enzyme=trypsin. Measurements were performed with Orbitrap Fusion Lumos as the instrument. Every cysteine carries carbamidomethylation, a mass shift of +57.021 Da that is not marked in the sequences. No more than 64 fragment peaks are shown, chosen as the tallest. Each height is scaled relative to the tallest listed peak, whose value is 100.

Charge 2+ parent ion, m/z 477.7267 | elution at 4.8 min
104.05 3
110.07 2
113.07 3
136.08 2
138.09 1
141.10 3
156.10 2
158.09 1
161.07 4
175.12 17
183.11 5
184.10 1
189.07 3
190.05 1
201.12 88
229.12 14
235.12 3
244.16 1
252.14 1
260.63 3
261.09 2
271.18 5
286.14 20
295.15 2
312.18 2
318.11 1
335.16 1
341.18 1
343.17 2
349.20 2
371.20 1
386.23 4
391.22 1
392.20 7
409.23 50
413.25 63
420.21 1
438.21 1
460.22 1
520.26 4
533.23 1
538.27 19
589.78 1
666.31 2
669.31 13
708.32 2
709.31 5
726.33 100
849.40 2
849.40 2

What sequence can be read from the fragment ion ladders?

At charge 2+, a precursor m/z of 477.7267 gives a neutral mass of 953.439 Da.

y ladder (C-terminus first), start = water + proton (19.018):
y1 175.12: +156.10 = R
y2 312.18: +137.06 = H
y3 409.23: +97.05 = P
y4 538.27: +129.04 = E
y5 669.31: +131.04 = M
y6 726.33: +57.02 = G
Subtracting the last y ion from MH+: 228.12 = a gap that could be D + L/I, or E + V

b ladder as read from the N-terminus, with a proton (1.007) as the base:
b2 229.12: +228.11 = a gap that could be D + L/I, or E + V, or M + P
b3 286.14: +57.02 = G

Putting the steps together: [gap 228.11]GMEPHR. This is not a full sequence.

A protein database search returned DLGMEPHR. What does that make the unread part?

228.11 Da is DL, whose residues add up to 228.111.
Total: 953.439 Da calculated, 953.439 Da from the precursor.

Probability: 0.99
Peaks accounted for: 104.05: immonium M; 110.07: immonium H; 158.09: y(1)-17; 161.07: internal GM-28; 175.12: y(1); 189.07: internal GM; 201.12: a(2); 229.12: b(2); 235.12: internal PH; 260.63: y(4)-18^2+; 261.09: internal ME; 286.14: b(3); 295.15: y(2)-17; 312.18: y(2); 318.11: internal GME; 335.16: y(5)^2+; 391.22: y(3)-18; 392.20: y(3)-17; 409.23: y(3); 420.21: y(7)^2+; 520.26: y(4)-18; 538.27: y(4); 669.31: y(5); 708.32: y(6)-18; 709.31: y(6)-17; 726.33: y(6)